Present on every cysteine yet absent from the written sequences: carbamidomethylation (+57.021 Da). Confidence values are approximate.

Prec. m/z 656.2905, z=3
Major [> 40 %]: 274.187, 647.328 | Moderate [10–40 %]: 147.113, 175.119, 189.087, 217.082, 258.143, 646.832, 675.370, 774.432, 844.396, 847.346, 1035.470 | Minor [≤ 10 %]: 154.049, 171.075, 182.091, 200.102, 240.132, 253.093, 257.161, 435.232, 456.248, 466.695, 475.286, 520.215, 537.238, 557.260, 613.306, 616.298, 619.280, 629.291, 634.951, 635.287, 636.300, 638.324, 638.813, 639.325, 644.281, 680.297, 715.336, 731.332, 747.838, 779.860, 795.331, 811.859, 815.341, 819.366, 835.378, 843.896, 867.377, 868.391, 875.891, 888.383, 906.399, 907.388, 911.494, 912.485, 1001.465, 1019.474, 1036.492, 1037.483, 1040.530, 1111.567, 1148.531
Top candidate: SEQEYRIEHDSM(ox)GDVR
Confidence: 0.90
Alternatives: none
Explained intensity: 47%
Backbone bonds with an ion: 7 of 15
Organism: Frankia alni
Precursor neutral mass: 1965.850 Da
Residues the ladder does not order: S1-E2, E4-E8, S11-D14
Assigned peaks: y1 at 175.119; y2 at 274.187; y6 at 680.297; y7 at 795.331; y8 2+ at 466.695; y13 2+ at 811.859; y14 2+ at 875.891; b2 at 217.082; b8 at 1035.470; b10 2+ at 644.281; b14 2+ at 847.346; y2-NH3 at 257.161; y6-CH4SO at 616.298; y7-CH4SO at 731.332; y8-CH4SO at 868.391; y13-CH4SO 2+ at 779.860; y14-CH4SO 2+ at 843.896; y14-NH3 2+ at 867.377; b10-H2O 2+ at 635.287; a2 at 189.087; prec-CH4SO 3+ at 634.951; y14-CH4SO 2+ 13C at 844.396

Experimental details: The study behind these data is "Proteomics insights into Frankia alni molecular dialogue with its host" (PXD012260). This sample is of Frankia alni ACN14a origin. Sample details: strain: ACN14a. The digesting enzyme was trypsin. The instrument used was Q Exactive.